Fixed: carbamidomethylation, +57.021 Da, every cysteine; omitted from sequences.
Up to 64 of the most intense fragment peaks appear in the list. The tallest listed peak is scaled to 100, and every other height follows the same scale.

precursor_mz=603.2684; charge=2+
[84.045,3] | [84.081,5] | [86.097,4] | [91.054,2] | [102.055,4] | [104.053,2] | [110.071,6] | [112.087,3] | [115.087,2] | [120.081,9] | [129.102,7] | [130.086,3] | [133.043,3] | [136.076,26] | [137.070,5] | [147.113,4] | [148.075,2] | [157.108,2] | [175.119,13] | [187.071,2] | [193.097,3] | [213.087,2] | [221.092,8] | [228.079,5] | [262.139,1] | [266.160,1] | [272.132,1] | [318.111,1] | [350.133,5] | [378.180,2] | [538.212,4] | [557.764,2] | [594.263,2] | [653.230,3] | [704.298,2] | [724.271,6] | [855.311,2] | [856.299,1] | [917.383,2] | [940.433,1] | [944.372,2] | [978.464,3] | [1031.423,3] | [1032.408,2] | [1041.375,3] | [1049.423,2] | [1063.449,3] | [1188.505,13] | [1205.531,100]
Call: RGPCWCVDR (confidence 90%)
Modifications: only the fixed ones
Formula: C49H76N18O14S2
Calculated monoisotopic mass: 1204.5230 Da
Mass error: -0.6 ppm
Intensity explained: 45%
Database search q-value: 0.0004
Species: Homo sapiens
Fragment assignments: 1205.53 prec; 175.12 y1; 1031.42 b8; 112.09 R-17 immonium; 133.04 C(cam) immonium; 594.26 prec-18^2+; 157.11 y1-18; 1049.42 y8; 1032.41 y8-17; 272.13 y2-18

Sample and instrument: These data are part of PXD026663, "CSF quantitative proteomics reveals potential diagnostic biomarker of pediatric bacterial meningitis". The sample was sourced from Homo sapiens. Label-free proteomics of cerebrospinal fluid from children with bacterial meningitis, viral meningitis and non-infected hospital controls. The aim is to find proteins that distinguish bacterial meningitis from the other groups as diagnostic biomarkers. Recorded for this sample: material: cerebrospinal fluid. Proteins were subjected to digestion with trypsin. Spectra were acquired on Q Exactive. Charge deconvolution was applied to those fragments whose charge was readable.